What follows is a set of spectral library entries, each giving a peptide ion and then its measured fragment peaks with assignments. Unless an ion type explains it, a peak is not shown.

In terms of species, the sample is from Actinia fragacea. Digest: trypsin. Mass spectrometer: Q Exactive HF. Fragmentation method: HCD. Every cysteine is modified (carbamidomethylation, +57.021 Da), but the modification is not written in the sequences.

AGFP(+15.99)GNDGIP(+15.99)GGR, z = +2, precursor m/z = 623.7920
> mz:120.081 ab:90 imm F
> mz:143.081 ab:5 int(P(+15.99)G-CO)
> mz:171.076 ab:10 int(P(+15.99)G)
> mz:175.118 ab:5 y(1)
> mz:276.134 ab:5 b(3)
> mz:285.119 ab:11 int(P(+15.99)GN)
> mz:289.161 ab:5 y(3)
> mz:385.181 ab:6 y(4)-NH3
> mz:400.145 ab:19 int(P(+15.99)GND)
> mz:402.208 ab:97 y(4)
> mz:457.165 ab:4 int(P(+15.99)GNDG)
> mz:477.223 ab:6 y(10)-H2O++
> mz:477.717 ab:9 y(10)-NH3++
> mz:486.229 ab:100 y(10)++
> mz:515.291 ab:5 y(5)
> mz:559.764 ab:13 y(11)++
> mz:570.249 ab:10 int(P(+15.99)GNDGI)
> mz:572.313 ab:40 y(6)
> mz:614.782 ab:3 precursor-H2O++
> mz:687.339 ab:13 y(7)
> mz:801.381 ab:14 y(8)
> mz:841.373 ab:3 y(9)-NH3
> mz:858.403 ab:24 y(9)
> mz:954.423 ab:3 y(10)-NH3
> mz:971.450 ab:66 y(10)
Conf.: very likely